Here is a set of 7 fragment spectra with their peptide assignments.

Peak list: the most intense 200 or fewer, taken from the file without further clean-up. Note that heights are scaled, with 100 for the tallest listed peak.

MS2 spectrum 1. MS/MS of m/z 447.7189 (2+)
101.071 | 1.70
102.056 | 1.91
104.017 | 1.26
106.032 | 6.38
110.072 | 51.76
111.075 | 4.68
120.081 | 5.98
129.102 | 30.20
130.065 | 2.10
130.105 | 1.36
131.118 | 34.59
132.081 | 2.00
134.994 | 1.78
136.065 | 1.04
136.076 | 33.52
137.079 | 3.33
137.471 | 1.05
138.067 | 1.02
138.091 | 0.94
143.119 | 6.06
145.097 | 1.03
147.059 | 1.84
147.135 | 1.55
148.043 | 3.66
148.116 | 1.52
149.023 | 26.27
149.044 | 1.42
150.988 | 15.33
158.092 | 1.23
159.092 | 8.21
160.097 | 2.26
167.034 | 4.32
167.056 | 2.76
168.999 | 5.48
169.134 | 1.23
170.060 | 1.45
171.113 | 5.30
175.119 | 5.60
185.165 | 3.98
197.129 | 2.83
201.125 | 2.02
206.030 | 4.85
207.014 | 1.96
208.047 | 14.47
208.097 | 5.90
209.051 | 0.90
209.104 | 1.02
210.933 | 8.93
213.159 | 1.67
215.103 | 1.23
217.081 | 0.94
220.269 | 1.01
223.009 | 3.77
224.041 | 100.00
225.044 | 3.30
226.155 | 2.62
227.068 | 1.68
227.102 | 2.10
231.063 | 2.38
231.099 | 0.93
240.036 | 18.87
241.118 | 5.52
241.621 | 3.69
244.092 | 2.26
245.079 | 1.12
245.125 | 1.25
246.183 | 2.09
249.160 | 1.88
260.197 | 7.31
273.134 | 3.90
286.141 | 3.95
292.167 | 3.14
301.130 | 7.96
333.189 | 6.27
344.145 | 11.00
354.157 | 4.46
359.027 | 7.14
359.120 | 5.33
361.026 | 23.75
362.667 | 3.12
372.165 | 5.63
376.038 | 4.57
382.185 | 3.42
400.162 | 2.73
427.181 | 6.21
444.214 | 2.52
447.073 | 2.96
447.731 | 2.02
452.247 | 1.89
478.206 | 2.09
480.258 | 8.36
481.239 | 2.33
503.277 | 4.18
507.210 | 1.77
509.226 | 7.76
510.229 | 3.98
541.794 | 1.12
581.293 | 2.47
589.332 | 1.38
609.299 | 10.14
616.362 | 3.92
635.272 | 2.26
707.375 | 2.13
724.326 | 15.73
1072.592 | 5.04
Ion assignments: y1 +R (175.119), y3 +AS (333.189), y4 +F (480.258), y5 +E (609.299), y6 +D (724.326), y6²⁺ (362.667), b2 +IG (171.113), b3 +D (286.141), y1-NH3 (158.092), y2-NH3 (245.125), y6-NH3²⁺ (354.157), a2 (143.119), immonium E (102.056), immonium F (120.081)
Peptide matches:
  IGDEFASR | 90%
Modified residues: none; Chemical formula: C38H59N11O14; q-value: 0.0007; Protein match: Xanthine phosphoribosyltransferase (xpt, P42085)

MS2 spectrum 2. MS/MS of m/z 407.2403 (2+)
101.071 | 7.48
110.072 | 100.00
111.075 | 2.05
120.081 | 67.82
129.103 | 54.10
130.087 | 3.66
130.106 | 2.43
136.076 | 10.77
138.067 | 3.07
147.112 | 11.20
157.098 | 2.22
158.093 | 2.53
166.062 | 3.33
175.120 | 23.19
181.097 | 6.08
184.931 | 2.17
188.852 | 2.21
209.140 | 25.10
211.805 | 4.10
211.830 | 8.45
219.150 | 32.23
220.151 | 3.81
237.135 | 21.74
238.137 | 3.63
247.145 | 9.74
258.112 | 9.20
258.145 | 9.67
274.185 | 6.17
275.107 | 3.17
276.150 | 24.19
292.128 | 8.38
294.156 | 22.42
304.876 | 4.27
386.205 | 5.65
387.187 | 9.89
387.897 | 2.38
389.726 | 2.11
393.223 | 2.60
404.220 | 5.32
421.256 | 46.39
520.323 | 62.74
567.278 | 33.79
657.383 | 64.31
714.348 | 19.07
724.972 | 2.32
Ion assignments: y1 +R (175.120), y2 +V (274.185), y3 +F (421.256), y4 +V (520.323), y5 +H (657.383), b2 +GV (157.098), b3 +H (294.156), b4 +V (393.223), y1-NH3 (158.093), b3-H2O (276.150), a2 (129.103), internal VH-CO (209.140), internal VF-CO (219.150), internal VH (237.135), internal VF (247.145), immonium H (110.072), immonium F (120.081), immonium H 13C (111.075), a2 13C (130.106), internal VF-CO 13C (220.151), internal VH 13C (238.137)
Peptide matches:
  GVHVFVR | 99%
Modified residues: none; Chemical formula: C38H60N12O8; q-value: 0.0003; Protein match: Uncharacterized protein YqeH (yqeH, P54453)

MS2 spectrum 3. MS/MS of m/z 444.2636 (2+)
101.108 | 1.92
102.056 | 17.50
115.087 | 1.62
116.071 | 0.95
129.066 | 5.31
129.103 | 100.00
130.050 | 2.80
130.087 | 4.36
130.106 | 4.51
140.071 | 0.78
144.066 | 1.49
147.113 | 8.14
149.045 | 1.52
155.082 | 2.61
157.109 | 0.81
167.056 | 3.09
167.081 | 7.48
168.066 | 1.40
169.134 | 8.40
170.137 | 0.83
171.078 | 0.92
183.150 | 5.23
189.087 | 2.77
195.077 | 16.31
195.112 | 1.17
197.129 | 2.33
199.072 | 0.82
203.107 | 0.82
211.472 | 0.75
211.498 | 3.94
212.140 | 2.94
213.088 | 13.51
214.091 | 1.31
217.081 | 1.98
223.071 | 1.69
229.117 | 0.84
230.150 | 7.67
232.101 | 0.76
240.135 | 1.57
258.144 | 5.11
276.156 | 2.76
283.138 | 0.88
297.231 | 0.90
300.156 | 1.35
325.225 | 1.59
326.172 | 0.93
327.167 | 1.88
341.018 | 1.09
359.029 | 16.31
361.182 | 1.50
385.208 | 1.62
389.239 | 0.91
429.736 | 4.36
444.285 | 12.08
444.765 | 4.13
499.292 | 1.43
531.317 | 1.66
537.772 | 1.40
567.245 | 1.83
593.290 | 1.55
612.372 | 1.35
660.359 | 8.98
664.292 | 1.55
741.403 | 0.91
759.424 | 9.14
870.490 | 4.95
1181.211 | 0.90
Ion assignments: y1 +K (147.113), y2 +E (276.156), y3 +I (389.239), y5 +AA (531.317), y6 +E (660.359), y7 +V (759.424), b5 (499.292), b6 +I (612.372), y1-H2O (129.103), y1-NH3 (130.087), y2-H2O (258.144), a1 (101.108), immonium E (102.056), y1-H2O 13C (130.106)
Peptide matches:
  KVEAAIEK | 90%
Modified residues: none; Chemical formula: C39H70N10O13; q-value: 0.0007; Protein match: RNA polymerase sigma-D factor (sigD, P10726)

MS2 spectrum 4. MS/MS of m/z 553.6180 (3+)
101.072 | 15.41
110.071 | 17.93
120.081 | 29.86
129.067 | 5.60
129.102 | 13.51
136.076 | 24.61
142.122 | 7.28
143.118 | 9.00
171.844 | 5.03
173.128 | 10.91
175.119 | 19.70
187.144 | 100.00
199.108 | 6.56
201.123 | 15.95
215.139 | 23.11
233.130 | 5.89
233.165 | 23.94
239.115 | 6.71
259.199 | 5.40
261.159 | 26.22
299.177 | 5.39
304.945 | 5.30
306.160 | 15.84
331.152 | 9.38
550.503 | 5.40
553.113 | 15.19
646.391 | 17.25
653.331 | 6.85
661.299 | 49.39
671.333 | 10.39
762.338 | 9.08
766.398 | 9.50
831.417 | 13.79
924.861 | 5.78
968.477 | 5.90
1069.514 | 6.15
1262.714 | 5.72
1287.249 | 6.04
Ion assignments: y1 +R (175.119), y2 +M (306.160), y5 +PEE (661.299), y5²⁺ (331.152), y6 +T (762.338), b6 (671.333), b2-H2O (239.115), b6-H2O (653.331), b7-H2O (766.398), a1 (101.072)
Peptide matches:
  QQTVVDLLTPEEMR | 90%
Modified residues: none; Chemical formula: C70H119N19O25S; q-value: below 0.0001; Protein match: Uncharacterized RNA pseudouridine synthase YtzG (ytzG, O32068)

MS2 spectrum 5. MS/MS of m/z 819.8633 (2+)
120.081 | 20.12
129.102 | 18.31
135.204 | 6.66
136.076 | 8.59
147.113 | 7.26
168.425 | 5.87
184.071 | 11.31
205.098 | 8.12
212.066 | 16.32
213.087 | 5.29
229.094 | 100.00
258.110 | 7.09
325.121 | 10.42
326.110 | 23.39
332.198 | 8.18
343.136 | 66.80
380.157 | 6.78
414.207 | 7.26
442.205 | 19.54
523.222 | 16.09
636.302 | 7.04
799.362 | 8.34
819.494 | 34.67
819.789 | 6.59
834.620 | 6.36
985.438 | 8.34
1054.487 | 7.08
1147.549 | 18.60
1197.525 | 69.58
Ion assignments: y1 +K (147.113), y4 +DSC[+71.0371] (523.222), y5 +I (636.302), y6 +Y (799.362), y7 +W (985.438), y9 +PD (1197.525), b2 +NN (229.094), b3 +N (343.136), b4 +V (442.205), y1-H2O (129.102), b2-NH3 (212.066), b3-H2O (325.121), b3-NH3 (326.110), a4 (414.207), internal PD (213.087), immonium Y (136.076)
Peptide matches:
  NNNVPDWYIDSC[+71.0371]K | 90%
Protein match: DNA polymerase III PolC-type (polC, P13267)

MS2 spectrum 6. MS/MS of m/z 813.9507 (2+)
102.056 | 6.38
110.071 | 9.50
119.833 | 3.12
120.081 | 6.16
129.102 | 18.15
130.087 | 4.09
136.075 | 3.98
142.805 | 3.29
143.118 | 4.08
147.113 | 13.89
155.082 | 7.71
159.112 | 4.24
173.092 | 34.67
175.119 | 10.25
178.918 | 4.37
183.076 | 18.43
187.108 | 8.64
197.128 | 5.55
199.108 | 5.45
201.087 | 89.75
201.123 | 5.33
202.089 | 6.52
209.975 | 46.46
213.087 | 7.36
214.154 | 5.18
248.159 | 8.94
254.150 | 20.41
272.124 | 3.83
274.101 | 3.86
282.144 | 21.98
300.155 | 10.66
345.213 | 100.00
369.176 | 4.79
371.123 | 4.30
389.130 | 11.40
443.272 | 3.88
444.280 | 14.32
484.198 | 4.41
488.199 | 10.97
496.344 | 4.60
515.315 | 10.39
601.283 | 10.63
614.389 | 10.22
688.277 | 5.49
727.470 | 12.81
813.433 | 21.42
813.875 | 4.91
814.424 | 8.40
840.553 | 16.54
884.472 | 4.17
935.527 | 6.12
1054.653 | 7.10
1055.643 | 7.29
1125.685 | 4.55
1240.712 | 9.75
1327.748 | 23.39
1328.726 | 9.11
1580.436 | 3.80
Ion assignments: y1 +K (147.113), y2 +T (248.159), y3 +P (345.213), y4 +V (444.280), y5 +A (515.315), y6 +V (614.389), y7 +I (727.470), y8 +I (840.553), y10 +DV (1054.653), y11 +A (1125.685), y12 +D (1240.712), y13 +S (1327.748), b2 +EA (201.087), b3 +V (300.155), b7 (688.277), y1-H2O (129.102), y1-NH3 (130.087), b2-H2O (183.076), b3-H2O (282.144), b4-H2O (369.176), b5-H2O (484.198), a1 (102.056), a2 (173.092), internal VS-CO (159.112), internal VS (187.108), internal VP (197.128), internal PT (199.108), internal SDA (274.101), internal SDAD (389.130), b2 13C (202.089)
Peptide matches:
  EAVSDADVIIVAVPTK | 99%
Modified residues: none; Chemical formula: C72H123N17O25; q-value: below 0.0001; Protein match: Glycerol-3-phosphate dehydrogenase [NAD(P)+] (gpsA, P46919)

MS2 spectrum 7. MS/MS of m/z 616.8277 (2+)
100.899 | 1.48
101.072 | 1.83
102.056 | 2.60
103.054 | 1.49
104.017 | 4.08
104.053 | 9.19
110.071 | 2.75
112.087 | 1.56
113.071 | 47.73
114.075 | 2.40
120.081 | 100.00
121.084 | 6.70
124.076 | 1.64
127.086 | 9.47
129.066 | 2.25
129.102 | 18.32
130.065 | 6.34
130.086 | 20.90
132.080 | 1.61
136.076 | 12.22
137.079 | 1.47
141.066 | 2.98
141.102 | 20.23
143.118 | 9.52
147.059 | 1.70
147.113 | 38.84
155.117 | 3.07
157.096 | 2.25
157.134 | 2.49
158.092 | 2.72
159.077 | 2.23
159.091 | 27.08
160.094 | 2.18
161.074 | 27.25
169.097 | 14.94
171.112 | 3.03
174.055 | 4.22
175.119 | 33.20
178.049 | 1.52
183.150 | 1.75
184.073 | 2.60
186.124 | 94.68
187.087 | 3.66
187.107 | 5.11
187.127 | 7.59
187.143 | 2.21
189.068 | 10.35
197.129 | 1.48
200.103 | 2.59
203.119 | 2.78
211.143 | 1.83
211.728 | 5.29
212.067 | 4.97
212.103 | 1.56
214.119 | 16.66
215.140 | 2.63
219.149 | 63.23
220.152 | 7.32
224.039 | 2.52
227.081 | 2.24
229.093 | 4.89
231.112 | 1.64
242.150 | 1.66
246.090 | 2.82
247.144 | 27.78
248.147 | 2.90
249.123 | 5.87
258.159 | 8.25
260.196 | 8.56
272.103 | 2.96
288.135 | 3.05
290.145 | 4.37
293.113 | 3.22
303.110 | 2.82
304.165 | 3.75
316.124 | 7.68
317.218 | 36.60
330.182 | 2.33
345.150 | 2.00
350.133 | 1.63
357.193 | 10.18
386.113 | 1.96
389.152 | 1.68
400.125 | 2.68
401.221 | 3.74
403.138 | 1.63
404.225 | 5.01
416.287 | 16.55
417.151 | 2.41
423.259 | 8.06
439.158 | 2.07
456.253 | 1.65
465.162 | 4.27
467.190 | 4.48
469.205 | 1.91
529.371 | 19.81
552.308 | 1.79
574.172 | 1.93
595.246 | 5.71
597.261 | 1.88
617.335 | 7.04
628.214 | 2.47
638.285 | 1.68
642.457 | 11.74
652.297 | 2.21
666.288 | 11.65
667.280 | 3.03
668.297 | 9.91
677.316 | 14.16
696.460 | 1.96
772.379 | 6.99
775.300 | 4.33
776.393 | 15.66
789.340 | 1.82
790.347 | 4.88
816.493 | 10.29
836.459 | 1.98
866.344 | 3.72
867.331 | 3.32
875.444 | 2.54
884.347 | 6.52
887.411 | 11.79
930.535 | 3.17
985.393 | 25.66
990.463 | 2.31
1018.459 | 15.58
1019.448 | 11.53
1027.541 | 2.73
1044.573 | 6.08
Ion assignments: y1 +K (147.113), y2 +I (260.196), y3 +G (317.218), y4 +V (416.287), y5 +L (529.371), y6 +I (642.457), y7 +C[+71.0371] (816.493), y8 +N (930.535), y9 +N (1044.573), b2 +GM (189.068), b3 +N (303.110), b4 +N (417.151), y1-H2O (129.102), y1-NH3 (130.086), y9-NH3 (1027.541), b4-NH3 (400.125), b5-NH3 (574.172), a2 (161.074), internal C[+71.0371]IL (401.221), internal NNC[+71.0371] (403.138), immonium M (104.053)
Peptide matches:
  GMNNC[+71.0371]ILVGIK | 90%
Protein match: Bifunctional protein PyrR (pyrR, P39765)

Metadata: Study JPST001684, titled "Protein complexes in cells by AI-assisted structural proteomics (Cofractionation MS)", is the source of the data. The sample comes from Bacillus subtilis subsp. subtilis str. 168. Digested with trypsin. The instrument used was Q Exactive.